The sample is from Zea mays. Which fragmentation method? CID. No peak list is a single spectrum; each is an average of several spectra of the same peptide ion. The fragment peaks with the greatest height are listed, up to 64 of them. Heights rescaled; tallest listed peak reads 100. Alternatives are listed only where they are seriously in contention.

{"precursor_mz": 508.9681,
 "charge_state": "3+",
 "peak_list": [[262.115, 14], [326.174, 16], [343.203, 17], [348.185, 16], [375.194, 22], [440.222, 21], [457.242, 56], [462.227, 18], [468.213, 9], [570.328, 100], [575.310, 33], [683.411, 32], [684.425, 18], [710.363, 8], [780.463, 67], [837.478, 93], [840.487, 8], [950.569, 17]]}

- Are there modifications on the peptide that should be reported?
  The answer is no.

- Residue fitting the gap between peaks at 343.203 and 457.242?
  The interval measures 114.039 and matches asparagine (N), residue mass 114.043.

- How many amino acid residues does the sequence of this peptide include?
  14 residues.

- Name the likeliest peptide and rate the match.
  1. TVFNILGPLLNPAR | 0.99

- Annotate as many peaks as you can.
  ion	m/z
y3	343.203
y4	457.242
y5	570.328
y6	683.411
y7	780.463
y8	837.478
y9	950.569
b3	348.185
b4	462.227
b5	575.310
y3-17	326.174
y4-17	440.222
internal FN	262.115
internal FNI	375.194
y6 13C	684.425

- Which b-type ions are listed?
  b3, b4 and b5.

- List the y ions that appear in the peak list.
  y3, y4, y5, y6, y7, y8 and y9.